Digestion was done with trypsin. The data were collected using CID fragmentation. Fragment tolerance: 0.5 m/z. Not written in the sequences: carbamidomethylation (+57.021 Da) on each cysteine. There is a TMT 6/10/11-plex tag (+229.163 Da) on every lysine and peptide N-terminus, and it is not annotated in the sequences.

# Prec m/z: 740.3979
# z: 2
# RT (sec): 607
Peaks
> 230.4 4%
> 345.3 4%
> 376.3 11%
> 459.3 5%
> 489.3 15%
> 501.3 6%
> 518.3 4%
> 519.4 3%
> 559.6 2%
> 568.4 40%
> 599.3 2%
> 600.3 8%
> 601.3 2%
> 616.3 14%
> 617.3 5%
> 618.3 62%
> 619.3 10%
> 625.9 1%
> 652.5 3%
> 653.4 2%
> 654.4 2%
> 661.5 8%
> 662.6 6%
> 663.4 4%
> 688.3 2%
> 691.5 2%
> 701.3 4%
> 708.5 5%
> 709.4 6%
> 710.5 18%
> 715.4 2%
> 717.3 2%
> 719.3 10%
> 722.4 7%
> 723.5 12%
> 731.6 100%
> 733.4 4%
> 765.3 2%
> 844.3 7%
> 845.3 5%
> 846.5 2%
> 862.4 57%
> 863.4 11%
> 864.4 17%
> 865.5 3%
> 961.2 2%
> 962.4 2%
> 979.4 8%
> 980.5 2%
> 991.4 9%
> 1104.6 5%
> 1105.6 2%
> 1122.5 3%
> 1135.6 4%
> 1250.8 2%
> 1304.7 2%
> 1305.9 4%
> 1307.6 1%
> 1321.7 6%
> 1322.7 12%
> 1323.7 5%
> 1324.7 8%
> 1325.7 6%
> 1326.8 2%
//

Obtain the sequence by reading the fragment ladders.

The precursor, m/z 740.3979 with charge state 2+, has neutral mass 1478.781 Da.

y series | from C-terminus | start H2O + H+ (19.018):
y1 376.3: +357.3 = K(+229.16)
y2 489.3: +113.0 = L/I
y3 618.3: +129.0 = E
y4 733.4: +115.1 = D
y5 864.4: +131.0 = M
y6 979.4: +115.0 = D
y7 1135.6: +156.2 = R
End of the y ladder to MH+: 344.2 = D with the terminal +229.16

b-ion series, N-terminus onward, starting at 1.007 (a proton):
b1 345.3: +344.3 = D with the terminal +229.16
b2 501.3: +156.0 = R
b3 616.3: +115.0 = D
b5 862.4: +246.1 = a gap, perhaps D + M, or F + V, or M(+15.99) + V
b6 991.4: +129.0 = E
b7 1104.6: +113.2 = L/I
What is left from the last b ion to MH+ less water: 357.2 = K(+229.16)

Peptide matched to the spectrum: DRDMDELK, computed mass 1478.780 Da. The steps do not tell L from I, so the letters chosen there are not shown by the ladders.

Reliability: 99%
Peaks accounted for:
ion	m/z
b1	345.3
y1	376.3
y2	489.3
b2	501.3
y7(2+)	568.4
b3-NH3	599.3
y3-H2O	600.3
b3	616.3
b3 isotope	617.3
y3	618.3
y3 isotope	619.3
a4	719.3
p-H2O(2+)	731.6
y4	733.4
b5-H2O	844.3
b5	862.4
b5 isotope	863.4
y5	864.4
y5 isotope	865.5
y6-NH3	962.4
y6	979.4
y6 isotope	980.5
b6	991.4
b7	1104.6
b7 isotope	1105.6
y7	1135.6